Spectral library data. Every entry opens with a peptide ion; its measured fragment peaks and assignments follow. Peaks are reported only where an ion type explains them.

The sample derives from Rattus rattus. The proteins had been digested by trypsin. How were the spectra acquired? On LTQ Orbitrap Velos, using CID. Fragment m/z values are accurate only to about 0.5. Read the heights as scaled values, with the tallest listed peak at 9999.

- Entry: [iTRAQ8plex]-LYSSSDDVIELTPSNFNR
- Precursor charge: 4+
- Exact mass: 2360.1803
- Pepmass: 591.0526
mass/charge,Int.,ion
367.9,3484,y6 2+
418.4,3779,b1
539.5,333,y9 2+
553.4,966,a2
637.5,822,y5
643.0,1178,b9 2+
668.5,687,b3
698.7,1221,b10-H2O 2+
707.6,1037,b10 2+
734.5,9999,y6
735.5,3159,y6 13C
760.6,468,y13 2+
764.0,1013,b11 2+
814.7,1532,b12 2+
835.6,1284,y7
836.6,844,y7 13C
847.8,886,y15 2+
END
How sure: 99%

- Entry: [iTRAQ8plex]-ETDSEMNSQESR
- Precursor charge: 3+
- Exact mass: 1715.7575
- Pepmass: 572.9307
mass/charge,Int.,ion
175.1,1735,y1
262.2,5604,y2
373.4,1401,y3-H2O
391.3,6798,y3
426.2,1835,y7 2+
502.3,1338,y4-NH3
519.2,7611,y4
520.4,1791,y4 13C
525.4,2639,y9-H2O 2+
599.9,2021,b8 2+
664.1,2028,b9 2+
719.5,2629,b4-H2O or b10-H2O 2+
720.5,2937,y6
721.4,1518,y6 13C
728.5,7982,b10 2+
737.4,9001,b4
738.4,2985,b4 13C
772.2,3228,b11 2+
848.4,1812,b5-H2O
851.5,3788,y7
866.4,9999,b5
867.5,3989,b5 13C
980.5,2182,y8
END
How sure: 90%

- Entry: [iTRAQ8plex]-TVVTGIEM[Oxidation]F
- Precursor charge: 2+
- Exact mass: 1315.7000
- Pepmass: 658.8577
mass/charge,Int.,ion
313.2,2229,y2
406.3,1042,b1
424.2,1618,y3-H2O
442.2,2204,y3
443.3,388,y3 13C
487.3,608,b2-H2O
505.3,3364,b2
506.3,330,b2 13C
555.3,408,y4
576.5,4314,a3
586.4,398,b3-H2O
604.4,8632,b3
605.5,1057,b3 13C
612.3,1842,y5
613.3,514,y5 13C
687.5,501,b4-H2O
705.5,4411,b4
706.5,558,b4 13C
713.4,5737,y6
714.4,1312,y6 13C
762.5,1830,b5
812.4,2702,y7
813.5,895,y7 13C
847.6,344,a6
857.7,443,b6-H2O
875.6,9999,b6
876.6,1870,b6 13C
911.6,582,y8
986.6,475,b7-H2O
1004.6,5092,b7
1005.6,1234,b7 13C
1151.6,598,b8
END
How sure: 99%